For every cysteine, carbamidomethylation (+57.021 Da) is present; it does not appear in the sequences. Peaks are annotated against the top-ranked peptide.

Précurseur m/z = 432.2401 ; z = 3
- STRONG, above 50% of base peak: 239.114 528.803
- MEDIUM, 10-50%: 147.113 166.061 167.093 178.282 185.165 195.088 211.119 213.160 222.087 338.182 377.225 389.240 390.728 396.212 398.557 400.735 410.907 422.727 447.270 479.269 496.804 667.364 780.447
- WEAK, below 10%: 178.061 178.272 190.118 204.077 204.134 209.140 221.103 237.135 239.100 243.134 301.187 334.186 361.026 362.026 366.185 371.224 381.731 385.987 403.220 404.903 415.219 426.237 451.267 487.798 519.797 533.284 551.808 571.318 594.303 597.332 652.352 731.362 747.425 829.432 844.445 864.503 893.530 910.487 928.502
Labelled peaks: 147.11 y1, 204.13 y2, 594.30 y5, 731.36 y6, 366.19 y6++, 844.45 y7, 422.73 y7++, 479.27 y8++, 528.80 y9++, 597.33 y10++, 398.56 y10+++, 239.11 b2, 338.18 b3, 451.27 b4, 667.36 y6-CH4SO, 334.19 y6-CH4SO++, 780.45 y7-CH4SO, 390.73 y7-CH4SO++, 893.53 y8-CH4SO, 447.27 y8-CH4SO++, 496.80 y9-CH4SO++, 519.80 y9-H2O++, 221.10 b2-H2O, 211.12 a2, 410.91 precursor-CH4SO+++, 426.24 precursor-H2O+++
Call: THVLLHRM(ox)SGK [99%]
Modifications: oxidation on M8 | Chemical formula: C55H95N19O15S | Theoretical neutral mass: 1293.6976 Da | Error: +0.7 ppm | Backbone bonds with an ion: 8 of 10 | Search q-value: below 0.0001 | Source protein: AP-3 complex subunit beta-1 (AP3B1, O00203) | Residues: 870-880 | Taxon: Homo sapiens | Observed mass: 1293.698 Da | Order not shown by the fragments: R7-S9

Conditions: Species in the dataset: Homo sapiens and Mus musculus. Sample conditions: genotype: JMJD5 wild type. Proteolysis: trypsin. The fragmentation method was HCD, and the measurements were made on Orbitrap Fusion Lumos.